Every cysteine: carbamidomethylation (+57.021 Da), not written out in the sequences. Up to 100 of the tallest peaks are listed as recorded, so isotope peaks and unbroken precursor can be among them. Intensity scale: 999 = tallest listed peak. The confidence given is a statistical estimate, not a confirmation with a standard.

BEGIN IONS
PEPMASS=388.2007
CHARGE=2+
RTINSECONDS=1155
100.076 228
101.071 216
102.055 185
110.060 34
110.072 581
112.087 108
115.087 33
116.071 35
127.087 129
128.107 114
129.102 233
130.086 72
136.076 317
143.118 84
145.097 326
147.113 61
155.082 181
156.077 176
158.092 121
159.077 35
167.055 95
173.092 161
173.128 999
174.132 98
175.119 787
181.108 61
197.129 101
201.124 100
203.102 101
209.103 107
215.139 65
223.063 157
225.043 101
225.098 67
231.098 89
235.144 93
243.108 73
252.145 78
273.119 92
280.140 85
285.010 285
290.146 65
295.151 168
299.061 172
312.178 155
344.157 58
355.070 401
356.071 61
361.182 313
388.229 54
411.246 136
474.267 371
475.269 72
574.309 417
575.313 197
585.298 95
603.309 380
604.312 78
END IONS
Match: ATELADR (prob. 99%)
Theoretical neutral mass: 774.3872 Da; Mass error: -0.4 ppm; Protein match: Heat shock protein DnaJ-like (Synpcc7942_2306, Q31KT3); Position in protein: 19-25; Residues whose order the peaks leave open: A1-T2
Matched peaks: 102.06 -> E immonium | 112.09 -> R-17 immonium | 145.10 -> a(2) | 155.08 -> b(2)-18 | 158.09 -> y(1)-17 | 173.09 -> b(2) | 175.12 -> y(1) | 273.12 -> y(2)-17 | 290.15 -> y(2) | 344.16 -> y(3)-17 | 361.18 -> y(3) | 474.27 -> y(4) | 475.27 -> y(4)+i | 585.30 -> y(5)-18 | 603.31 -> y(5) | 604.31 -> y(5)+i

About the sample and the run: Organism of origin: Synechococcus elongatus PCC 7942 = FACHB-805. Isolated thylakoid membranes digested in-solution with trypsin (Rapigest, ammonium bicarbonate), C18 StageTip desalting; nanoLC-MS/MS on a Q Exactive in data-dependent top-10 mode; label-free quantification in Progenesis QI. Recorded for this sample: strain: PCC 7942; material: isolated thylakoid membranes; genotype: wild type; medium: BG11; treatment: growth light (40 µmol photons m-2 s-1); time: 14 days. The proteins underwent trypsin digestion. Mass spectrometer used: Q Exactive.